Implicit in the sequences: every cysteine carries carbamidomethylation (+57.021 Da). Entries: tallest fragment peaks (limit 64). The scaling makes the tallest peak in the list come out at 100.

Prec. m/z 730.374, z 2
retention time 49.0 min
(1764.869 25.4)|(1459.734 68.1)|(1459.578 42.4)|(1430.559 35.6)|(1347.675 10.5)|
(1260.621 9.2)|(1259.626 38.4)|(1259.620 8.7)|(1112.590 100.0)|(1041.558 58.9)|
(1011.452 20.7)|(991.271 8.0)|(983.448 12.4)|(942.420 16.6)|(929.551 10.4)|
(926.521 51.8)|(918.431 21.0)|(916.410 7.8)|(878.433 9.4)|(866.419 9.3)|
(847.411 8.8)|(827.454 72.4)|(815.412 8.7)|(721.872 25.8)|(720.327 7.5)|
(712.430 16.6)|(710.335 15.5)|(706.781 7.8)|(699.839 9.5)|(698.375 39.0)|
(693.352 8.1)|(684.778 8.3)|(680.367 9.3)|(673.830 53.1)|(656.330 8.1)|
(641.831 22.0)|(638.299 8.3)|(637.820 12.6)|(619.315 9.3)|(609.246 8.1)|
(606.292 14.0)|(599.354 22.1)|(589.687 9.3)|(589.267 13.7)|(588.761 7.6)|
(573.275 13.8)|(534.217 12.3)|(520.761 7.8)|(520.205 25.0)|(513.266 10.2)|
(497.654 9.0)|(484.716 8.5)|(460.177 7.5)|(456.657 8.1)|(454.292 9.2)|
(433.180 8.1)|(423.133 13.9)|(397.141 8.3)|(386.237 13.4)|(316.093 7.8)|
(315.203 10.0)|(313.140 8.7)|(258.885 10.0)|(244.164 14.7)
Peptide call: ISM(ox)ADVDLNVAAPK (very high)
Modifications: oxidation on M3
Theoretical neutral mass: 1458.7388 Da
Share of listed intensity explained: 52%
Bonds covered: 11 of 13
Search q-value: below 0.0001
Taxon: Bos taurus
Order not shown by the fragments: N9-V10, P13-K14
Fragment assignments: 244.164 y2; 315.203 y3; 386.237 y4; 534.217 b5; 599.354 y6; 641.831 y13-CH4SO²⁺; 673.830 y13²⁺; 698.375 precursor-CH4SO²⁺; 712.430 y7; 721.872 precursor-NH3²⁺; 827.454 y8; 926.521 y9; 1041.558 y10; 1112.590 y11; 1259.626 y12; 1260.621 y12 isotope; 1459.734 precursor

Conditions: Source species: Bos taurus. The study compares the proteome of bovine embryos developed in vivo (recovered from superovulated, inseminated donors) with embryos produced in vitro, to assess the maternal contribution to early development. Pools of 4 grade-1 embryos at five stages (4-6 cell, 8-12 cell, morula, compact morula, blastocyst) were analysed by label-free quantitative nanoLC-MS/MS, with 3-4 pools per origin and stage. The sample: material: pool of 4 embryos; time: blastocyst. Enzyme: trypsin. Data acquired on timsTOF.